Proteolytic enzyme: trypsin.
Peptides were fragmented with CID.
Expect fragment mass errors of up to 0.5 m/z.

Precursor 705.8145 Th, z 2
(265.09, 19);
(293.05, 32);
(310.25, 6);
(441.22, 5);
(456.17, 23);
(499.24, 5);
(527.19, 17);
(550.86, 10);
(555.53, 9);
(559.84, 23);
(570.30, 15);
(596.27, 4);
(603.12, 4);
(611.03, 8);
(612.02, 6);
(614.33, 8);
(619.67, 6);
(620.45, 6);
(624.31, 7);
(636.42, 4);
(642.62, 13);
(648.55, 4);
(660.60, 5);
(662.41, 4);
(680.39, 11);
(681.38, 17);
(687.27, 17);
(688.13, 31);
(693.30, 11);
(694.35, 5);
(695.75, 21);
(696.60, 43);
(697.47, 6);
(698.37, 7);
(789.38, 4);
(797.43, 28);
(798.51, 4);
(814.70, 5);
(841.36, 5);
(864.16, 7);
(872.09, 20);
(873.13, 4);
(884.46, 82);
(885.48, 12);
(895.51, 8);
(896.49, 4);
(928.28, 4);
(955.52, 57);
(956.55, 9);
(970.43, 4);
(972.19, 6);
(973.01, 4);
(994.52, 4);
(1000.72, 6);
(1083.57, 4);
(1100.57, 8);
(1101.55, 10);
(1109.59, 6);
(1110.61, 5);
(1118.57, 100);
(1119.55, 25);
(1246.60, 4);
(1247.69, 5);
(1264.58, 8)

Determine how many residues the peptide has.
The peptide has 11 residues.

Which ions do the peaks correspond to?
- y2 +YK, 310.25
- y3 +M, 441.22
- y4 +E, 570.30
- y5 +Q, 698.37
- y6 +V, 797.43
- y7 +S, 884.46
- y8 +A, 955.52
- y9 +Y, 1118.57
- y9++, 559.84
- y10 +E, 1247.69
- y10++, 624.31
- b2 +YE, 293.05
- b3 +Y, 456.17
- b4 +A, 527.19
- b5 +S, 614.33
- b7 +VQ, 841.36
- b8 +E, 970.43
- b10 +MY, 1264.58
- y5-H2O, 680.39
- y5-NH3, 681.38
- y9-H2O, 1100.57
- y9-H2O++, 550.86
- b5-H2O, 596.27
- b9-H2O, 1083.57
- b10-H2O, 1246.60
- a2, 265.09
- a4, 499.24
- b9 or y9-NH3, 1101.55
- parent-H2O++, 696.60
- y6 isotope, 798.51
- y7 isotope, 885.48
- y8 isotope, 956.55
- y9 isotope, 1119.55

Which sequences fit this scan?
YEYASVQEMYK
Est. probability: 0.99
Other possibilities: -

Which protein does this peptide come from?
Peptidase T (pepT, A0A1M5WM94, Butyrivibrio fibrisolvens), residues 720 to 730.

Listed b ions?
b2, b3, b4, b5, b7, b8 and b10.